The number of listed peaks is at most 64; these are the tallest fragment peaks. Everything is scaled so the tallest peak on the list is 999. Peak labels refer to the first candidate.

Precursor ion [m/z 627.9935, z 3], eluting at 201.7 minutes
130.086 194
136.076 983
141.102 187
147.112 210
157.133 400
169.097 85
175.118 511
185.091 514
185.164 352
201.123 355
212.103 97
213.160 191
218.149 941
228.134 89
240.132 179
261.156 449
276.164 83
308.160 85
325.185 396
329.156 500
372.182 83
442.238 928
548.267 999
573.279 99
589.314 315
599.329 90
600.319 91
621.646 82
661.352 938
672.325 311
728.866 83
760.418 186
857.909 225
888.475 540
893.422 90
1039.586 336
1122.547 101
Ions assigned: 130.086 y1-17, 147.112 y1, 228.134 int VGA, 261.156 y2, 372.182 y3-18, 548.267 y5, 661.352 y6, 760.418 y7, 888.475 y9, 1122.547 b11
Proposed sequence: SSTTFGKWVGAVLSAENK (prob. 90%)
Precursor error: -2.4 ppm; Matched intensity: 31%; Bond coverage: 6 of 17; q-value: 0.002; Species: Pseudomonas putida; Observed mass: 1880.959 Da

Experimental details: The specimen is from Pseudomonas putida KT2440. The peptides result from digestion with trypsin. Instrument = LTQ Orbitrap XL.